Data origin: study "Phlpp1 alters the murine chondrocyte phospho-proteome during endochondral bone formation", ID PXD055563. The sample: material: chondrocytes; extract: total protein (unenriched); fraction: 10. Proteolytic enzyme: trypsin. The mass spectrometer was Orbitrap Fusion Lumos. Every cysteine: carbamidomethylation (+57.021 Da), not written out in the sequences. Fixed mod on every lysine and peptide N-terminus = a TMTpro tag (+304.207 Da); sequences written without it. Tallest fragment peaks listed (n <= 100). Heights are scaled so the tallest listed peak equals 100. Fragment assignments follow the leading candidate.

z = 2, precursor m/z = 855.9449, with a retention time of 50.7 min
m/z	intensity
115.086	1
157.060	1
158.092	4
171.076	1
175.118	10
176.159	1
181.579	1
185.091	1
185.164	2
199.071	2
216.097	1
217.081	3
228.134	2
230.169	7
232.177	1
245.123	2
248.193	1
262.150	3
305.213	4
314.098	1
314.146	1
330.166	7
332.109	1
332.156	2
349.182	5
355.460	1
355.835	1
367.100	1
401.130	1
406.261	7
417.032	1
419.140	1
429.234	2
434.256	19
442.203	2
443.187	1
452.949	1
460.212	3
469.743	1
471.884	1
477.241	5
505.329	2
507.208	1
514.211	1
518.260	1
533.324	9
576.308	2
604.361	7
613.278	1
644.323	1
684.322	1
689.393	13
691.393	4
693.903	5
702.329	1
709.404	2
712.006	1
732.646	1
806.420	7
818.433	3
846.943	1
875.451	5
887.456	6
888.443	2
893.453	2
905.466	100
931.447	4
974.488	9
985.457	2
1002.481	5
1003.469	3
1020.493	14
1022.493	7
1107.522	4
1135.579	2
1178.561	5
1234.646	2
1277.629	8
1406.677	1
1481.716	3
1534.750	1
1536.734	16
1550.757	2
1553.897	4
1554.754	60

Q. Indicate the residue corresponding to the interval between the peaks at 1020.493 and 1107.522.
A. The interval measures 87.029 and matches serine (S), residue mass 87.032.

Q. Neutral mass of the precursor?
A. 1709.875 Da, the result of (m/z minus 1.00728) times 2.

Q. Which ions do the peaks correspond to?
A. 175.118 -> y1 +R, 262.150 -> y2 +S, 349.182 -> y3 +S, 477.241 -> y4 +Q, 576.308 -> y5 +V, 689.393 -> y6 +L, 818.433 -> y7 +E, 905.466 -> y8 +S, 1020.493 -> y9 +N(+0.98), 1107.522 -> y10 +S, 1178.561 -> y11 +A, 1277.629 -> y12 +V, 434.256 -> b1 +E, 533.324 -> b2 +V, 604.361 -> b3 +A, 691.393 -> b4 +S, 806.420 -> b5 +N(+0.98), 893.453 -> b6 +S, 1022.493 -> b7 +E, 1135.579 -> b8 +L, 1234.646 -> b9 +V, 158.092 -> y1-NH3, 245.123 -> y2-NH3, 332.156 -> y3-NH3, 460.212 -> y4-NH3, 887.456 -> y8-H2O, 888.443 -> y8-NH3, 1002.481 -> y9-H2O, 1003.469 -> y9-NH3, 406.261 -> a1, 505.329 -> a2, 846.943 -> p-H2O 2+, 199.071 -> internal SE-H2O, 216.097 -> internal QS, 217.081 -> internal SE, 228.134 -> internal VQ, 314.098 -> internal N(+0.98)SE-H2O, 330.166 -> internal SEL, 332.109 -> internal N(+0.98)SE, 419.140 -> internal SN(+0.98)SE, 429.234 -> internal SELV, 305.213 -> cleaved tag

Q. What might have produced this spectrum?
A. EVASN(+0.98)SELVQSSR, 99%

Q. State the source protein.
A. Keratin, type I cytoskeletal 16 (KRT16, P08779, Homo sapiens), residues 318 to 330.

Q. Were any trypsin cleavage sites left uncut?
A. No.

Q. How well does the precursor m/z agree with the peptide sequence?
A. Error -0.2 ppm vs. calculated m/z 855.9451.

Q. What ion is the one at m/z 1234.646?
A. You are looking at b9 at m/z 1234.646, which corresponds to the first 9 residues (EVASNSELV), charge 1+.